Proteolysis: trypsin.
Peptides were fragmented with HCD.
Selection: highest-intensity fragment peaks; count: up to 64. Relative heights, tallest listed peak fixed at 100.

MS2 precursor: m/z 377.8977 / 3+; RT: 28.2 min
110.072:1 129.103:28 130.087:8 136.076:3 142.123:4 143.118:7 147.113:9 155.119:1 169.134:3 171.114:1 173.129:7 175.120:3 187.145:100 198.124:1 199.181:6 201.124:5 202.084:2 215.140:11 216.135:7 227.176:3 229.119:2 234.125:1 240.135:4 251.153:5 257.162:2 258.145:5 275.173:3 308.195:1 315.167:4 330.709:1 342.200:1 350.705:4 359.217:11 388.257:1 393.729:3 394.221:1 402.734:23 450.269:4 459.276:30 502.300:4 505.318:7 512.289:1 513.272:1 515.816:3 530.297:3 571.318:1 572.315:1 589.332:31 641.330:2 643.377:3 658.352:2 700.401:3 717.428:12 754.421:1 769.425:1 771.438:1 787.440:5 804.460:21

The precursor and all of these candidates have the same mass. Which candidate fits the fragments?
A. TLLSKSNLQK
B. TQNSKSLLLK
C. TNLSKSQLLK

The answer is TLLSKSNLQK, option A. Match counts for b and y ions: 12 for A, 3 for B and 3 for C.

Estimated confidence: 99%
Marked peaks: a2 at 187.145, y5 at 589.332, y8(2+) at 459.276, y1-H2O at 129.103, y7(2+) at 402.734, y7 at 804.460, y6 at 717.428, b2 at 215.140, y6(2+) at 359.217, y1 at 147.113, y1-NH3 at 130.087, int(LS-CO) at 173.129, int(SK) at 216.135, int(LL-CO) at 199.181, y2-NH3 at 258.145, y7-NH3 at 787.440, int(LS) at 201.124, y4 at 502.300, y6-NH3(2+) at 350.705, y8-H2O(2+) at 450.269, int(SNL) at 315.167, y7-H2O(2+) at 393.729, y2 at 275.173, y9(2+) at 515.816, int(LL) at 227.176, y6-NH3 at 700.401, y2-H2O at 257.162, int(SN) at 202.084, y7-NH3(2+) at 394.221, y3 at 388.257, int(SK-H2O) at 198.124, y5-H2O at 571.318